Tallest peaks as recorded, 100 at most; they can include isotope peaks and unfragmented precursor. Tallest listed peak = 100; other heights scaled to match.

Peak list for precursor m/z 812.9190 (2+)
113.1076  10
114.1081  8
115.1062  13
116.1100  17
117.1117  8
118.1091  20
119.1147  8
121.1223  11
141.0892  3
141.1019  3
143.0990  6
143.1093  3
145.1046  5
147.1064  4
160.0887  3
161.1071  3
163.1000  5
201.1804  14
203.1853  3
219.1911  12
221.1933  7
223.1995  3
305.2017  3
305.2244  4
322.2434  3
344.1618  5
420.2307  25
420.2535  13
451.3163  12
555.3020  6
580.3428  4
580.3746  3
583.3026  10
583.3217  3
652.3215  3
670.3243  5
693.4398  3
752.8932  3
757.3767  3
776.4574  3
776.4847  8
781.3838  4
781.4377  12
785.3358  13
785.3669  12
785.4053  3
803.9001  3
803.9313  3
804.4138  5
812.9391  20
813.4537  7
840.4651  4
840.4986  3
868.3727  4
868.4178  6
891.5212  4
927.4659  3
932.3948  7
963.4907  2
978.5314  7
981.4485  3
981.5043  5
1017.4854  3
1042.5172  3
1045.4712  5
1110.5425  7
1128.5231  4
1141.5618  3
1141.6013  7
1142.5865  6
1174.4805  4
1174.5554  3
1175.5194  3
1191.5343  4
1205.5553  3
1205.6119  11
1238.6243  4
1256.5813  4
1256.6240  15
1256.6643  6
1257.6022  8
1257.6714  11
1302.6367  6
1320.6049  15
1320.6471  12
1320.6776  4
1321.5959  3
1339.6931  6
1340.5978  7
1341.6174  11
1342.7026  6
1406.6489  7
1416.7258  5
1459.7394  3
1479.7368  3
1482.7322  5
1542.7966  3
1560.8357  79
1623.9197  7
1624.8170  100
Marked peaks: 451.3163: y_1 | 693.4398: y_3 | 840.4651: y_4 | 1042.5172: y_6 | 1205.6119: y_7 | 420.2307: b_1 | 583.3026: b_2 | 670.3243: b_3 | 785.3669: b_4 | 932.3948: b_5 | 1045.4712: b_6 | 978.5314: y_6-CH4SO | 1141.6013: y_7-CH4SO | 652.3215: b_3-H2O | 555.3020: a_2 | 1017.4854: a_6 | 803.9313: prec-H2O 2+ | 804.4138: prec-NH3 2+ | 113.1076: reporter ion | 114.1081: reporter ion | 115.1062: reporter ion | 116.1100: reporter ion | 117.1117: reporter ion | 118.1091: reporter ion | 119.1147: reporter ion | 121.1223: reporter ion
First choice: (itraq8)-DYSDM(ox)IEK(itraq8)
Estimated confidence: strong, 90%
Molecular formula: C56[13C]14H113N15[15N]2O24S
Theoretical neutral mass: 1623.8275 Da
Precursor mass error: -2.5 ppm
Cleavages seen: 7 of 7
From protein: Pyruvate ferredoxin oxidoreductase (porA, A0A097QRP6)
Organism: Thermococcus eurythermalis
Residues whose order the peaks leave open: none

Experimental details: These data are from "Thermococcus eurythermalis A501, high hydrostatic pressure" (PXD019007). Material from Thermococcus eurythermalis was analysed. Cells lysed in urea/thiourea/CHAPS, reduced, alkylated, acetone precipitated, trypsin digested, 8-plex iTRAQ labelled, pooled, SCX fractionated into 20 fractions; nano-LC C18 35 min gradient, TripleTOF 5600 IDA. Experimental condition: strain: A501; material: cells; medium: Thermococcales rich medium; genome: CP008887-CP008888. Enzyme used for proteolysis: trypsin. For these measurements the instrument was TripleTOF 5600.